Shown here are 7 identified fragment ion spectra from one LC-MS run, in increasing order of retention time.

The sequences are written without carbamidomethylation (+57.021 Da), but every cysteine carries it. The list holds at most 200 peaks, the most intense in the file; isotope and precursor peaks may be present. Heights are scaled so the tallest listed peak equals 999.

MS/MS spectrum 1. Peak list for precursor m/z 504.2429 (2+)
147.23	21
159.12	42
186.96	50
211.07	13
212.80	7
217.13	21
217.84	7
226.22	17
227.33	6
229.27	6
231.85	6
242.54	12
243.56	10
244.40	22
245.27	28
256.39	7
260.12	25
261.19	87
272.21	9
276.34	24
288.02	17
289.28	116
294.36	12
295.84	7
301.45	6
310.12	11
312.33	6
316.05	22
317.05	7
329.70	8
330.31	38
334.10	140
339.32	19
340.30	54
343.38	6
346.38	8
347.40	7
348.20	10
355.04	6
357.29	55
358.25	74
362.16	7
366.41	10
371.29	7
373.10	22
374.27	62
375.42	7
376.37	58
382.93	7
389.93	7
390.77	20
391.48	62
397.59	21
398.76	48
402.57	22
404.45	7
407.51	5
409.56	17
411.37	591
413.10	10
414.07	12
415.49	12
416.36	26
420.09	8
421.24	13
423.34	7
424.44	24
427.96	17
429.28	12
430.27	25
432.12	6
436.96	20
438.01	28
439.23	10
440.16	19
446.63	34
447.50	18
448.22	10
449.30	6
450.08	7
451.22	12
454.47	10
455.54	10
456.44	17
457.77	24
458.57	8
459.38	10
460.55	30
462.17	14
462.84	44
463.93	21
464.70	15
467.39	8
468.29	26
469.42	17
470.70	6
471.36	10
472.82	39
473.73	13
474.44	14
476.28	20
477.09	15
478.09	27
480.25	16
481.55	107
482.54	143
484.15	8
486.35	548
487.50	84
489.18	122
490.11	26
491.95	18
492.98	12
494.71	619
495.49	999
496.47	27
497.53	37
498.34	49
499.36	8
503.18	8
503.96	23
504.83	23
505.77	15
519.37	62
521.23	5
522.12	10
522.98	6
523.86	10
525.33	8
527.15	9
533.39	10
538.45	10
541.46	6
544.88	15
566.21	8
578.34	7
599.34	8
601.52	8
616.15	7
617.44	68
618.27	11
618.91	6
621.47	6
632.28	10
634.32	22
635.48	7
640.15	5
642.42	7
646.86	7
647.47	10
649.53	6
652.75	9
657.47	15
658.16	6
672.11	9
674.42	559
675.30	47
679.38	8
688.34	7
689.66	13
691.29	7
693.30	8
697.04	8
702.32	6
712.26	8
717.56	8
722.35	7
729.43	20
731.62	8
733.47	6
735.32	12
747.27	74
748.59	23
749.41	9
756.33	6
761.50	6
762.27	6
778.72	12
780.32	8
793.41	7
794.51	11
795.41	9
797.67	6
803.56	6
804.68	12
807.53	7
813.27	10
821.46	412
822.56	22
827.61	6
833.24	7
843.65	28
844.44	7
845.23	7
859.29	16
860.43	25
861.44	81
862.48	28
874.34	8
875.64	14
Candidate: DAFGQDINK
Match confidence: near certain, 99%
Other possibilities: none in contention
Elemental formula: C43H66N12O16; Share of listed intensity explained: 47%; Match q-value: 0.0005; Neutral mass: 1006.471 Da
Interpreted peaks: y1 at 147.23, a2 at 159.12, b2 at 186.96, y2 at 261.19, b3 at 334.10, y3-NH3 at 357.29, b4-H2O at 373.10, y3 at 374.27, y3+i at 375.42, y7²⁺ at 411.37, y4 at 489.18, y4+i at 490.11, prec-H2O²⁺ at 495.49, b5 at 519.37, b6 at 634.32, b6+i at 635.48, y6 at 674.42, y6+i at 675.30, b7-H2O at 729.43, b7 at 747.27, y7 at 821.46, y7+i at 822.56, b8 at 861.44, b8+i at 862.48

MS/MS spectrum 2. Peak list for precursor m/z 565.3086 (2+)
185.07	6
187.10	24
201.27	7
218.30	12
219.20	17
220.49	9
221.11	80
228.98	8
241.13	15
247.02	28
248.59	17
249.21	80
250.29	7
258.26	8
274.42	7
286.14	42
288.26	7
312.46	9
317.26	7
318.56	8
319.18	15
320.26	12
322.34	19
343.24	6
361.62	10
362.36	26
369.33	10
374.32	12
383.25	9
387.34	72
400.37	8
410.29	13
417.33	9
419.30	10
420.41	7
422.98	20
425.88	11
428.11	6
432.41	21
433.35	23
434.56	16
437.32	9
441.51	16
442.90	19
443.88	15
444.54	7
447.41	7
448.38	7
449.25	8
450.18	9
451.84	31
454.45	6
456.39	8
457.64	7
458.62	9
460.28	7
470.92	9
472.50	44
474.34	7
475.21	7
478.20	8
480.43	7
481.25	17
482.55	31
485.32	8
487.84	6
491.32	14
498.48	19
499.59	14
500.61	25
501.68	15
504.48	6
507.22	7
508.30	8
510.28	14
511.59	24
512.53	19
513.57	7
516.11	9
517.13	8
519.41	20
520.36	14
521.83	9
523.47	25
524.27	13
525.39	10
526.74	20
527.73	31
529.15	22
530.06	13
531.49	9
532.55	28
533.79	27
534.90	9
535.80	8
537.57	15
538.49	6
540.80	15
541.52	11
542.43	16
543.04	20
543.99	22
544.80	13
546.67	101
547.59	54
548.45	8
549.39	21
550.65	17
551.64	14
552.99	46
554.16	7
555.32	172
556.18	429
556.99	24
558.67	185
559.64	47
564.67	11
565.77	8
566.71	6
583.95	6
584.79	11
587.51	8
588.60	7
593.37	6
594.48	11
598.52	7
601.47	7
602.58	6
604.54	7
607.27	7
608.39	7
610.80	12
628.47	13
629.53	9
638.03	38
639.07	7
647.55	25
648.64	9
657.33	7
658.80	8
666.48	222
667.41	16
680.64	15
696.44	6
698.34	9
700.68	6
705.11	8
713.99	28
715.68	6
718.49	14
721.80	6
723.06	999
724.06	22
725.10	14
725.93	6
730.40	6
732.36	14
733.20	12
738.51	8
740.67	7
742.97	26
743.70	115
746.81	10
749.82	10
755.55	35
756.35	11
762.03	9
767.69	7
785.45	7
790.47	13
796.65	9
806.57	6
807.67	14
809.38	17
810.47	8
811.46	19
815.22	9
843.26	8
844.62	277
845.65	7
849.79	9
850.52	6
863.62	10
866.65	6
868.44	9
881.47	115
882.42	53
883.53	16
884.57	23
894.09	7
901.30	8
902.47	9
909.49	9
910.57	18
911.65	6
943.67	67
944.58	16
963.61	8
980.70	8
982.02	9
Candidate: DAVTPDVLATK
Match confidence: very likely, 95%
Other possibilities: none in contention
Elemental formula: C49H84N12O18; Share of listed intensity explained: 21%; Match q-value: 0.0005; Neutral mass: 1128.603 Da
Interpreted peaks: b2 at 187.10, b3 at 286.14, b4 at 387.34, y4 at 432.41, y9²⁺ at 472.50, prec-H2O²⁺ at 556.18, y7 at 743.70, y8 at 844.62, y8+i at 845.65, y9 at 943.67, y9+i at 944.58

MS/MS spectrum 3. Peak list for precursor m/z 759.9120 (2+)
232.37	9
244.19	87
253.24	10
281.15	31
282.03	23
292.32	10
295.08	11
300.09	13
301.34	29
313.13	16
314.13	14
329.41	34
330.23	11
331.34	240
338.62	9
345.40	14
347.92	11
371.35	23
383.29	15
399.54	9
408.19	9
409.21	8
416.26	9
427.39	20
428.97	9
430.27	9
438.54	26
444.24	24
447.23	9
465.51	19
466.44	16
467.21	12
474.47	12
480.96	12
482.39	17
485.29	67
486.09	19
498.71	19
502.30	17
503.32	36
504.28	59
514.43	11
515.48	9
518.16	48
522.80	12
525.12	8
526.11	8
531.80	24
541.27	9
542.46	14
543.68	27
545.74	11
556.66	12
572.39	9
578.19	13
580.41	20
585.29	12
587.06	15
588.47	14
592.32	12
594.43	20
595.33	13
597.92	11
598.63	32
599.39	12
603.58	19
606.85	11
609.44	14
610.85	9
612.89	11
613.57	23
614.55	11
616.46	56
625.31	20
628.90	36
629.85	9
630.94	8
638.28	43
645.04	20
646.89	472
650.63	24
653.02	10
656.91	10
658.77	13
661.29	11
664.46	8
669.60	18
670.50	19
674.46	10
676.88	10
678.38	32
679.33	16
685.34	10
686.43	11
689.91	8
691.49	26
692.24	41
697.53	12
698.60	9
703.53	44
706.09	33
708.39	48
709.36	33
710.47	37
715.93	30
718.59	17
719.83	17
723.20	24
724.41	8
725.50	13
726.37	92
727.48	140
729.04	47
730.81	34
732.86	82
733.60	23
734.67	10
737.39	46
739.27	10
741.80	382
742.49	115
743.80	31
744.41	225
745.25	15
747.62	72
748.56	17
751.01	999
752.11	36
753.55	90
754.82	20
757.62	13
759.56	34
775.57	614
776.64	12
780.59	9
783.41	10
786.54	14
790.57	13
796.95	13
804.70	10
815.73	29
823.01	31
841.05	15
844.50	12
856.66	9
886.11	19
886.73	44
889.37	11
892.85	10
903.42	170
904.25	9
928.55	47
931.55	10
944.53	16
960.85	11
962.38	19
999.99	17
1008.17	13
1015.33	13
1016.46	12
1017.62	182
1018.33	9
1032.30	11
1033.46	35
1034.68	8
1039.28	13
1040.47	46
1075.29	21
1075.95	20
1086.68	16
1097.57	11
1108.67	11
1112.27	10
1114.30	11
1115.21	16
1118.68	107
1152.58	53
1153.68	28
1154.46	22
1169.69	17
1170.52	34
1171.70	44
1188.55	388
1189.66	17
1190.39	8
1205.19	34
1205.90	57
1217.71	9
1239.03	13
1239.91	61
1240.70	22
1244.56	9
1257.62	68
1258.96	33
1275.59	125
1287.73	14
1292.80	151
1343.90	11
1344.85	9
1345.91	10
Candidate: LLSSTNQPSFLSPK
Match confidence: near certain, 99%
Other possibilities: none in contention
Elemental formula: C68H111N17O22; Share of listed intensity explained: 52%; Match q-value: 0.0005; Neutral mass: 1517.809 Da
Interpreted peaks: y2 at 244.19, y3 at 331.34, y4-NH3 at 427.39, y4 at 444.24, b6 at 616.46, y12²⁺ at 646.89, y6 at 678.38, y6+i at 679.33, b7-H2O at 726.37, b7-NH3 at 727.48, b7 at 744.41, b7+i at 745.25, prec-H2O²⁺ at 751.01, y7 at 775.57, y7+i at 776.64, y8 at 903.42, y8+i at 904.25, b9 at 928.55, y9 at 1017.62, y10 at 1118.68, b11-NH3 at 1171.70, b11 at 1188.55, b11+i at 1189.66, b12 or y12-NH3 at 1275.59, y12 at 1292.80

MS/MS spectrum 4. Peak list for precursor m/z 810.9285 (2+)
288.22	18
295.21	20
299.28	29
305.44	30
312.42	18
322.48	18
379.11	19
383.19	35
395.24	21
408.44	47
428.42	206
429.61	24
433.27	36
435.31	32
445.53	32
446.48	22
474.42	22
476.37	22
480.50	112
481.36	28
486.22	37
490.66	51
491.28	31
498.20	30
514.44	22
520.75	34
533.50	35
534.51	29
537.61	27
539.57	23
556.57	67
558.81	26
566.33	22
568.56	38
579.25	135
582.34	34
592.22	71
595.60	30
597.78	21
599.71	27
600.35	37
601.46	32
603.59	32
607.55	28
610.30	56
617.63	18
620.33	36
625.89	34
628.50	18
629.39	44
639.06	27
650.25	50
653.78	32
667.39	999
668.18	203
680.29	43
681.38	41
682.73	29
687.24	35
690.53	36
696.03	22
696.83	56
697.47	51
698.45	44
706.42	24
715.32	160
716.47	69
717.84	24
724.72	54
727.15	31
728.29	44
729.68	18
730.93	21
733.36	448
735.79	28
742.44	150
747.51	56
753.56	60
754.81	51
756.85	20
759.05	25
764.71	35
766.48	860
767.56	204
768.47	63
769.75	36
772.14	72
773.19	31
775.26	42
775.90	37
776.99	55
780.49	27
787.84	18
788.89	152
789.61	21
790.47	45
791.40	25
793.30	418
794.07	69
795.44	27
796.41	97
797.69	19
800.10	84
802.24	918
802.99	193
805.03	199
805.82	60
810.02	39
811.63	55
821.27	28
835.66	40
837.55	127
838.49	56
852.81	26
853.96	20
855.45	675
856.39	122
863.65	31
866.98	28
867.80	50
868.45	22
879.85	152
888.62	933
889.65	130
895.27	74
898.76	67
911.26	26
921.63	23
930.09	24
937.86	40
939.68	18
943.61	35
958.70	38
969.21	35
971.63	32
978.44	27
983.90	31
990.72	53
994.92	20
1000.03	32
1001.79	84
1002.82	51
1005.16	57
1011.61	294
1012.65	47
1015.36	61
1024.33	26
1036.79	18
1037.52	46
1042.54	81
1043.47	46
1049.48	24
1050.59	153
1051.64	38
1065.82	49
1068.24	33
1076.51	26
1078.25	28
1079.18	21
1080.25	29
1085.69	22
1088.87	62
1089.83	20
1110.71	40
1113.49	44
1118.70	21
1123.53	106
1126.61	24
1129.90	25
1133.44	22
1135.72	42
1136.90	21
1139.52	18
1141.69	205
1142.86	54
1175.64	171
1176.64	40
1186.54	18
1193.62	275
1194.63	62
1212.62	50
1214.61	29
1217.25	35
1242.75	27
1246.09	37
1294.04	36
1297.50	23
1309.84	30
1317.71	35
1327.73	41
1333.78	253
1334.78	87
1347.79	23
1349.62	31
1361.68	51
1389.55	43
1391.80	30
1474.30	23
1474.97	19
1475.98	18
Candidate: NDSESSIPLVVSVFK
Match confidence: near certain, 99%
Other possibilities: none in contention
Elemental formula: C72H117N17O25; Share of listed intensity explained: 26%; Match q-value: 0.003; Neutral mass: 1619.842 Da
Interpreted peaks: y4 at 480.50, y4+i at 481.36, y5 at 579.25, b6 at 620.33, b7-H2O at 715.32, b7-H2O+i at 716.47, b7 at 733.36, prec-H2O²⁺ at 802.24, y8 at 888.62, y8+i at 889.65, y9 at 1001.79, y9+i at 1002.82, b10 at 1042.54, b10+i at 1043.47, b11-H2O at 1123.53, b11 at 1141.69, b11+i at 1142.86, y11 at 1175.64, y11+i at 1176.64, b13 at 1327.73, y13 at 1391.80

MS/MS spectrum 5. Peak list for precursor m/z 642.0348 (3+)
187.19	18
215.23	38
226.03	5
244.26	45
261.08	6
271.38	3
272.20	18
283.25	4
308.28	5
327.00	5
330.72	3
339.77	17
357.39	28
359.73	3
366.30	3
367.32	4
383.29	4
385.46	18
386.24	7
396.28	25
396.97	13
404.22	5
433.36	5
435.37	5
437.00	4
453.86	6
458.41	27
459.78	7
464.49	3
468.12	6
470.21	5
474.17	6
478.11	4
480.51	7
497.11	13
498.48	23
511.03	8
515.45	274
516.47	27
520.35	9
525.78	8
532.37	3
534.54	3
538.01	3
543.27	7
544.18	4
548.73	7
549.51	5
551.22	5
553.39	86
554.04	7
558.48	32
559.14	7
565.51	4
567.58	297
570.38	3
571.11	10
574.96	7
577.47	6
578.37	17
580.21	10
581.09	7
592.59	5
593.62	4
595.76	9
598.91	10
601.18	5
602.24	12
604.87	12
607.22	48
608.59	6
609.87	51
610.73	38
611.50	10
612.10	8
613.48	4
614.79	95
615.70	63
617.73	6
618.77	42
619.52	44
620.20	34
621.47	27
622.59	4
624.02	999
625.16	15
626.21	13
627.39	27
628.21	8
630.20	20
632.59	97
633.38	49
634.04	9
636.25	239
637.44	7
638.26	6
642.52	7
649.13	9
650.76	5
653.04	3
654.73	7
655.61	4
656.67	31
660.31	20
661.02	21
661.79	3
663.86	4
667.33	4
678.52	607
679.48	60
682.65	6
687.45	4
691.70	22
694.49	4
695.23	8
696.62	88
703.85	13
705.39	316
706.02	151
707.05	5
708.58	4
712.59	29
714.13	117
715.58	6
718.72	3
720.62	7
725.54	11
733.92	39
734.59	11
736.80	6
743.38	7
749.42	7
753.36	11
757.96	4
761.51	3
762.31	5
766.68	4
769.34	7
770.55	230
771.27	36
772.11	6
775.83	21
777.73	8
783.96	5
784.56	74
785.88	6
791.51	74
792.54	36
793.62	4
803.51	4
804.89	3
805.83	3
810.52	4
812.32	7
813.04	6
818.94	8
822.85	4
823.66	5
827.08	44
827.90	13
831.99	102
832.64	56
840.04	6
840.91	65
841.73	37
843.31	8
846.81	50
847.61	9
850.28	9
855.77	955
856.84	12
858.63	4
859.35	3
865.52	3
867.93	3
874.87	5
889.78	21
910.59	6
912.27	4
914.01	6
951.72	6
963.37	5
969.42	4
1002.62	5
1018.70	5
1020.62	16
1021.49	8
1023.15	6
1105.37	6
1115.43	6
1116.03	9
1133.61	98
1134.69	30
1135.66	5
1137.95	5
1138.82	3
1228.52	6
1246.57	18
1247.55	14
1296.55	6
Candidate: TLGLLDVGHNLIYGTLPK
Match confidence: near certain, 99%
Other possibilities: none in contention
Elemental formula: C89H146N22O25; Share of listed intensity explained: 71%; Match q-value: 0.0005; Neutral mass: 1923.083 Da
Interpreted peaks: b2 at 215.23, y3 at 357.39, y7²⁺ at 396.28, y4 at 458.41, b5 at 498.48, y5 at 515.45, y5+i at 516.47, b11-H2O²⁺ at 558.48, b11²⁺ at 567.58, y11²⁺ at 607.22, b12-H2O²⁺ at 614.79, b12²⁺ at 624.02, prec-H2O³⁺ at 636.25, y12²⁺ at 656.67, y6 at 678.52, y6+i at 679.48, b13-H2O²⁺ at 696.62, b13²⁺ at 705.39, b7 at 712.59, y13²⁺ at 714.13, b14²⁺ at 733.92, y14²⁺ at 770.55, b15²⁺ at 784.56, y7 at 791.51, y7+i at 792.54, y15²⁺ at 827.08, b16-H2O²⁺ at 831.99, y16²⁺ at 855.77, b17²⁺ at 889.78, b11 at 1133.61, b11+i at 1134.69

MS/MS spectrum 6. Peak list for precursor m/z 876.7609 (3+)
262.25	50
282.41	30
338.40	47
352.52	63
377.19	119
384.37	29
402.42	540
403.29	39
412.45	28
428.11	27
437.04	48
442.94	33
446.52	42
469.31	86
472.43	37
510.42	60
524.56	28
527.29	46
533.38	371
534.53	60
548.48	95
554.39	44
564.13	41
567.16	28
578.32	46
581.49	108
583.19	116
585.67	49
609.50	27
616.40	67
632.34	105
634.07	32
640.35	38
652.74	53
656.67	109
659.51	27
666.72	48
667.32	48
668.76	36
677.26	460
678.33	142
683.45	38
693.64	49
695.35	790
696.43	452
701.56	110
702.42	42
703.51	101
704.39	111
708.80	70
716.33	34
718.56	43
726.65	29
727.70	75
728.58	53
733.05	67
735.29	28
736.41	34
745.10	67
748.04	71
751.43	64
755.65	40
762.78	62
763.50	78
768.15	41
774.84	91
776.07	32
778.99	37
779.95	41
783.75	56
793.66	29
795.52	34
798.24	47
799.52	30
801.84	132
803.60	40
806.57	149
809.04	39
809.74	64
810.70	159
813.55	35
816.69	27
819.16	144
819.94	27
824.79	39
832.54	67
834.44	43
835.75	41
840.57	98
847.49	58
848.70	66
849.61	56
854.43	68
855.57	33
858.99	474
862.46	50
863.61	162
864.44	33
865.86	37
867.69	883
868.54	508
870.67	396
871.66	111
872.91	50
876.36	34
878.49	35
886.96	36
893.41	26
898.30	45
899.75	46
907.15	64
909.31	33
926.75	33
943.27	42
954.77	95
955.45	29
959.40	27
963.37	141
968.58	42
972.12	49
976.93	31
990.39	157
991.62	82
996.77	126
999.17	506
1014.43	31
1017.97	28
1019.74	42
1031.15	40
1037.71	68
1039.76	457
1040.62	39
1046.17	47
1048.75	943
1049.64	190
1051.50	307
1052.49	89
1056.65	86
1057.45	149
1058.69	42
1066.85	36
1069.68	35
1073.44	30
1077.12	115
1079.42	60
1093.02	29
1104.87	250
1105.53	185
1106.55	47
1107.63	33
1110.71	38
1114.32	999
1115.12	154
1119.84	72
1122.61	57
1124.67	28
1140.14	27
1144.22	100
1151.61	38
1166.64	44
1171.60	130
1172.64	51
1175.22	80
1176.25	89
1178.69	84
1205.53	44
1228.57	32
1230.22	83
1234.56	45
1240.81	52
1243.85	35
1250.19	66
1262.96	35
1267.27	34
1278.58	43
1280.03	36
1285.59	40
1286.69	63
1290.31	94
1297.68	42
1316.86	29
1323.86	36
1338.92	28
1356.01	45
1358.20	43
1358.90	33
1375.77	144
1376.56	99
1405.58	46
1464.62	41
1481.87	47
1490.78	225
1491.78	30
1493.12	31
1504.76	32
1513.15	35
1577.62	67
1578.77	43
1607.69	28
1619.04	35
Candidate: VATASDAFVELADACGYALAVMPSAK
Match confidence: very likely, 90%
Other possibilities: none in contention
Elemental formula: C115H182N28O38S2; Share of listed intensity explained: 25%; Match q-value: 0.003; Neutral mass: 2627.261 Da
Interpreted peaks: y4 at 402.42, y4+i at 403.29, y5 at 533.38, y5+i at 534.53, b7 at 616.40, y6 at 632.34, y7 at 703.51, b8 at 763.50, y16-H2O²⁺ at 810.70, y8 at 816.69, b19-H2O²⁺ at 954.77, b20-H2O²⁺ at 990.39, b20²⁺ at 999.17, b21-H2O²⁺ at 1039.76, b21²⁺ at 1048.75, b11 at 1104.87, b22²⁺ at 1114.32

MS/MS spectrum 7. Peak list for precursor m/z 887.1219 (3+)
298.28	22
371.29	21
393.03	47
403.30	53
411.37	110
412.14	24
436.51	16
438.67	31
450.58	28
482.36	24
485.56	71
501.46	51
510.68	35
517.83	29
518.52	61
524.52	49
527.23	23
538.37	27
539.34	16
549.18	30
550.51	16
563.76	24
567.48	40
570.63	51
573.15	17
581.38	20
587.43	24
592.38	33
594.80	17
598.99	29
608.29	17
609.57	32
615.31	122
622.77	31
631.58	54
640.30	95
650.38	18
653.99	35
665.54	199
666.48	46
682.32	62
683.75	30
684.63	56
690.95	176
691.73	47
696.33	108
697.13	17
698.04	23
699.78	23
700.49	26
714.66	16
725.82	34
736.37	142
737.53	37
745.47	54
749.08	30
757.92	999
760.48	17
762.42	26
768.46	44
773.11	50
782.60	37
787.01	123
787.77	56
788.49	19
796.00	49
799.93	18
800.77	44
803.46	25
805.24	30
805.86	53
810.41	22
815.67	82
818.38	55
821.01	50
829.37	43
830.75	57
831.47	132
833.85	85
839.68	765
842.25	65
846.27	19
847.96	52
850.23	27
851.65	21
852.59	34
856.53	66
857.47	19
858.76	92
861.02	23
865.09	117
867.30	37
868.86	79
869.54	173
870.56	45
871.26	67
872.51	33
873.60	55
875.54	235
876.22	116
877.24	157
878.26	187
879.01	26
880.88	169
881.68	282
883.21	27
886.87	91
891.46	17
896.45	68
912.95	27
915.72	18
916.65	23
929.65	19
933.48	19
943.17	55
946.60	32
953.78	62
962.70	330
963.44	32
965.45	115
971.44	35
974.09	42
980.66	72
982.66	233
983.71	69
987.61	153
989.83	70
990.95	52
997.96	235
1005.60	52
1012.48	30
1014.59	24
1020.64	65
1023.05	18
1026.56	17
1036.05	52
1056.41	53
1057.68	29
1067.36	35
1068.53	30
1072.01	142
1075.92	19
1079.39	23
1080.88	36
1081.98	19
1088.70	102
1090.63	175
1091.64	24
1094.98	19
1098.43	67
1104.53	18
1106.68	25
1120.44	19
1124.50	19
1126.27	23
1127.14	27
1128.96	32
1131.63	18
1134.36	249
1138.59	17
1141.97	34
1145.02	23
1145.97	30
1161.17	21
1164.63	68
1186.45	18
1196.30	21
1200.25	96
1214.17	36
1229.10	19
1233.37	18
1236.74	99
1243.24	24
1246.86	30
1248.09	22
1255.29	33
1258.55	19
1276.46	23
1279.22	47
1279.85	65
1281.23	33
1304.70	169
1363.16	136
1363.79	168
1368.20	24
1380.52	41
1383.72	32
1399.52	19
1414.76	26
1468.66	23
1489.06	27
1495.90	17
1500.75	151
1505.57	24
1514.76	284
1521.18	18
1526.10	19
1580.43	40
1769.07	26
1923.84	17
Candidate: LSGNLPTWLPSLPDLYGVAFDNNR
Match confidence: very likely, 90%
Other possibilities: none in contention
Elemental formula: C122H183N31O36; Share of listed intensity explained: 25%; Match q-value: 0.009; Neutral mass: 2658.344 Da
Interpreted peaks: y3 at 403.30, b12²⁺ at 640.30, y5 or b7-H2O at 665.54, y12²⁺ at 690.95, y6 at 736.37, y6+i at 737.53, y15²⁺ at 839.68, b8 at 869.54, b8+i at 870.56, y8-NH3 or b16-H2O²⁺ at 875.54, b18²⁺ at 962.70, b9-NH3 at 965.45, b9 at 982.66, b9+i at 983.71, b19²⁺ at 997.96, b20²⁺ at 1072.01, b12 at 1279.85, y12-NH3 at 1363.79

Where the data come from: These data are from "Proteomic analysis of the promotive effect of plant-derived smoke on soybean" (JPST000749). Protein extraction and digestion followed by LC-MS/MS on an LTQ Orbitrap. Conditions of this sample: organism: Glycine max (soybean). The digest was prepared with trypsin. Spectra from LTQ Orbitrap. Expect fragment mass errors of up to 0.5 m/z.